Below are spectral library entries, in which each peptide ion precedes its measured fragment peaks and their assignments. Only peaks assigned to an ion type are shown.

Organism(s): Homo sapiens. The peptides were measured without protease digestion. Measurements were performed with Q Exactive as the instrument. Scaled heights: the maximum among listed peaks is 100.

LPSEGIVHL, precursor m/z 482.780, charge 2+
#1 132.102 3 (y1)
#2 157.097 5 (int PS-CO)
#3 183.149 9 (a2)
#4 185.092 7 (int PS)
#5 211.145 7 (b2)
#6 237.135 3 (int VH)
#7 251.151 3 (y2-H2O)
#8 269.160 31 (y2)
#9 296.125 3 (int PSE-H2O)
#10 314.134 3 (int PSE)
#11 368.229 9 (y3)
#12 417.230 4 (b8^2)
#13 538.336 14 (y5)
#14 583.309 12 (int PSEGIV)
#15 597.327 3 (b6)
#16 649.363 4 (y6-H2O)
#17 667.376 15 (y6)
#18 736.398 5 (y7-H2O)
#19 754.409 58 (y7)
#20 833.454 3 (b8)
#21 851.463 100 (y8)
Estimated probability: 99%

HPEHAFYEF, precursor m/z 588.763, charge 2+
#1 136.076 74 (immonium Y)
#2 166.086 33 (y1)
#3 277.119 33 (y2-H2O)
#4 501.220 15 (b4)
#5 572.258 58 (b5)
#6 691.331 52 (a6)
#7 701.315 19 (b6-H2O)
#8 719.327 100 (b6)
#9 745.329 9 (int PEHAFY)
#10 854.394 33 (a7)
#11 864.378 9 (b7-H2O)
#12 882.383 67 (b7)
Estimated probability: 99%

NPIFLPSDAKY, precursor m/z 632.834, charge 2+
#1 120.079 35 (immonium F)
#2 136.076 100 (immonium Y)
#3 182.081 60 (y1)
#4 212.103 12 (b2)
#5 308.160 29 (b3-NH3)
#6 325.187 27 (b3)
#7 371.156 15 (int PSDA)
#8 397.208 24 (y7^2)
#9 472.255 14 (b4)
#10 499.253 30 (int PSDAK)
#11 583.274 10 (y5)
#12 680.326 89 (y6)
#13 793.411 27 (y7)
#14 940.475 66 (y8)
Estimated probability: 99%

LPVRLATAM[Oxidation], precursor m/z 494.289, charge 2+
#1 166.053 100 (y1)
#2 173.093 11 (y2-CH4SO)
#3 237.091 12 (y2)
#4 428.740 9 (y8-H2O^2)
#5 437.747 12 (y8^2)
#6 650.431 14 (b6)
#7 751.488 10 (b7)
#8 759.414 10 (y7-H2O)
#9 777.431 17 (y7)
#10 794.527 15 (a8)
#11 810.484 38 (y8-CH4SO)
#12 822.524 27 (b8)
#13 874.478 40 (y8)
Estimated probability: 99%